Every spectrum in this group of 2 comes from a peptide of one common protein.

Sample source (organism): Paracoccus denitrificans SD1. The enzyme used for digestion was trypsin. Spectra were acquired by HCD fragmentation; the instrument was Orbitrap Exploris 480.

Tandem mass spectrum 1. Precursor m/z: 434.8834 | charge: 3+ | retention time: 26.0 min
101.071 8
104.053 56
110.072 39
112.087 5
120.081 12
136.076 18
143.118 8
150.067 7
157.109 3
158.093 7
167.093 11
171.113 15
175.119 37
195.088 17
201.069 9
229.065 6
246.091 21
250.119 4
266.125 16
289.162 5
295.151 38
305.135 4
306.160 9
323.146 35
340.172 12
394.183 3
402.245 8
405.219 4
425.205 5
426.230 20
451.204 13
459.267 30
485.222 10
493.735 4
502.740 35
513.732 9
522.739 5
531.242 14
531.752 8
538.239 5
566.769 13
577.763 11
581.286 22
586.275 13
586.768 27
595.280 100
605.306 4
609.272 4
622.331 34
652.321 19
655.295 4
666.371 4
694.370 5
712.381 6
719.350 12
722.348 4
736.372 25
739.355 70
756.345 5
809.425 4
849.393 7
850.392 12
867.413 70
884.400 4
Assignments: 175.119 y1; 306.160 y2; 581.286 y4; 652.321 y5; 739.355 y6; 867.413 y7; 502.740 y8++; 566.769 y10++; 595.280 y11++; 171.113 b2; 157.109 y1-H2O; 158.093 y1-NH3; 850.392 y7-NH3; 425.205 y7-H2O++; 493.735 y8-H2O++; 522.739 y9-NH3++; 586.275 y11-H2O++; 586.768 y11-NH3++; 143.118 a2; 167.093 GH-CO internal; 195.088 GH internal; 266.125 HQ internal; 323.146 GHQ internal; 394.183 AGHQ internal; 101.071 imm. Q; 104.053 imm. M; 110.072 imm. H; 112.087 imm. R-NH3; 120.081 imm. F
Top candidate: IGAGHQSAFQMR - 0.99

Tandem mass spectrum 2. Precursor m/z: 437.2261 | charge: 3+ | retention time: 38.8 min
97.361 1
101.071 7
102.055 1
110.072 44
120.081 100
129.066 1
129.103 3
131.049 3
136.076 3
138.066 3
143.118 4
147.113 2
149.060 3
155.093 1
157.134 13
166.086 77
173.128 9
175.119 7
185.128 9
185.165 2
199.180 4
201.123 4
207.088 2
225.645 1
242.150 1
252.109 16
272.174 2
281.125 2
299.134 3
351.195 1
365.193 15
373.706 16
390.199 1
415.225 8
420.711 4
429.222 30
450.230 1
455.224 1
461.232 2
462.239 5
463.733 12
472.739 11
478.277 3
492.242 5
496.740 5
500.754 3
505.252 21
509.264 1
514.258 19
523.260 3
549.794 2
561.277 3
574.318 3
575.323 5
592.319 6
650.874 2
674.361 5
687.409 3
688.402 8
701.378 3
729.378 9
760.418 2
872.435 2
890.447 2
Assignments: 166.086 y1; 252.109 b2; 365.193 b3; 478.277 b4; 592.319 b5; 729.378 b6; 429.222 b7++; 472.739 b8++; 523.260 b9++; 420.711 b7-NH3++; 463.733 b8-H2O++; 514.258 b9-H2O++; 173.128 TV-CO internal; 201.123 TV internal; 101.071 imm. Q; 110.072 imm. H; 120.081 imm. F
Top candidate: HNLINHQSTVF - 0.99

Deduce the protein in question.
Iminosuccinate reductase (bhcD, A1B8Z0).

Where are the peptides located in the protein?
HNLINHQSTVF (78-88), IGAGHQSAFQMR (133-144).

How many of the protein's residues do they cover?
Residues covered: 23; residues in the protein: 320; coverage: 7%.